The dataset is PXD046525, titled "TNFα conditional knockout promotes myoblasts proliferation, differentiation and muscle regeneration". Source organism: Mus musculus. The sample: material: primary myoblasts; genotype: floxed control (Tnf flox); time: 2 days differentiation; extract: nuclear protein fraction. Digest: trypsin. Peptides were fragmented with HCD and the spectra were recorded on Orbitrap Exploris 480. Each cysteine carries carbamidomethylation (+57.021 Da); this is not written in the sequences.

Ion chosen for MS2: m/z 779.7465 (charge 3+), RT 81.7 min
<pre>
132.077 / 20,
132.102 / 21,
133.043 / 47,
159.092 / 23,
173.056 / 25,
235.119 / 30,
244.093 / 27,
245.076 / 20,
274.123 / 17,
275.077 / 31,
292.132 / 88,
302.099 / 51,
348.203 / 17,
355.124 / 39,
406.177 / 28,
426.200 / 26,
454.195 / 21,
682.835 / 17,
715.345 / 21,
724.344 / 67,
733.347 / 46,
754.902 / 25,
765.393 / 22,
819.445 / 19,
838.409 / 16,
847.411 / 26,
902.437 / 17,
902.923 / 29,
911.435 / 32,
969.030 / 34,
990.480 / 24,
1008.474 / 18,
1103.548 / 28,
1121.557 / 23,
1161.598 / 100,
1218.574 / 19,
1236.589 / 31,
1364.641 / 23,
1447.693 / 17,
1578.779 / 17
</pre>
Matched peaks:
y7+ 819.45
y11+ 1161.60
y14++ +PHI 754.90
y18++ 969.03
b2+ +GD 173.06
b3+ +E 302.10
int. LPH 348.20
Top hit: GDEVTITLPHIPGSTPPMTVFK
Certainty: good, 90%
Molecular formula: C106H169N25O32S
Monoisotopic mass: 2336.2086 Da
Error: +3.9 ppm
Matched intensity: 23%
Bonds covered: 6 of 21
From protein: ELL-associated factor 1 (Eaf1, Q9D4C5)
Protein positions: 55-76
Species: Mus musculus
Precursor neutral mass: 2336.218 Da
Apparently also in the isolation window: EENVGLHQTLDQTLNELNCI/3 at m/z 780.71, with y1+ 132.10, y2+ 292.13, y3+ 406.18, b9+ 1008.47, b10+ 1121.56, b11+ 1236.59, b12+ 1364.64, b14+ 1578.78